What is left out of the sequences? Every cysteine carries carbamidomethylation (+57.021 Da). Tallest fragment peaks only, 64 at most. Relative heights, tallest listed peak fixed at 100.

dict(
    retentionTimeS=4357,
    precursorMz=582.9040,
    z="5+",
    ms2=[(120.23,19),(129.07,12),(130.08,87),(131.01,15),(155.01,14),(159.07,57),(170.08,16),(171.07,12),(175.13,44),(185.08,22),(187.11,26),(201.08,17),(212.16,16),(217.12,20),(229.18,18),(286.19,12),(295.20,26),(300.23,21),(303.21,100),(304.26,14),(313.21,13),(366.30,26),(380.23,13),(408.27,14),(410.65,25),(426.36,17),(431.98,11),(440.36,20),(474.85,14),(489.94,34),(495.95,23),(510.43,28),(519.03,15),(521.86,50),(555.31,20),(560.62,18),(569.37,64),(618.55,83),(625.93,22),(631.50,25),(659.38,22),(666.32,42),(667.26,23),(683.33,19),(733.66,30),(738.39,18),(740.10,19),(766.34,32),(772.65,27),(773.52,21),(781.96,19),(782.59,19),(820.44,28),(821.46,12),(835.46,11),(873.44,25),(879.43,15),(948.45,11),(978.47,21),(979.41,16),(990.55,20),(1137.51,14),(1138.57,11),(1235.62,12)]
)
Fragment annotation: y1 (175.13); y2 (303.21); y4 (555.31); y5 (683.33); y6 (820.44); y8 (990.55); y9 (1137.51); y9++ (569.37); y10++ (625.93); y13++ (733.66); y14++ (781.96); y14+++ (521.86); b2 (217.12); b7 (766.34); b8 (879.43); b8++ (440.36); b9 (978.47); b9++ (489.94); b11 (1235.62); b11++ (618.55); y2-NH3 (286.19); y8++ or b14-H2O+++ (495.95); imm(F) (120.23); imm(W) (159.07); y6 13C (821.46); b9 13C (979.41); y9 13C (1138.57)
What it could be: {"TDAGFHHIVWALPGGTLFGIHQHDKR": 0.99}
Explained intensity: 51%; Cleavages seen: 15 of 25; Precursor neutral mass: 2909.484 Da

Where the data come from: The sample comes from Mycolicibacterium smegmatis. Sample details: material: whole cells; medium: Middlebrook 7H9; time: mid-exponential phase (OD600 0.8); genotype: wild type. Proteins were digested with trypsin. Measurements were performed with Orbitrap Fusion as the instrument. Fragment m/z values are accurate only to about 0.5.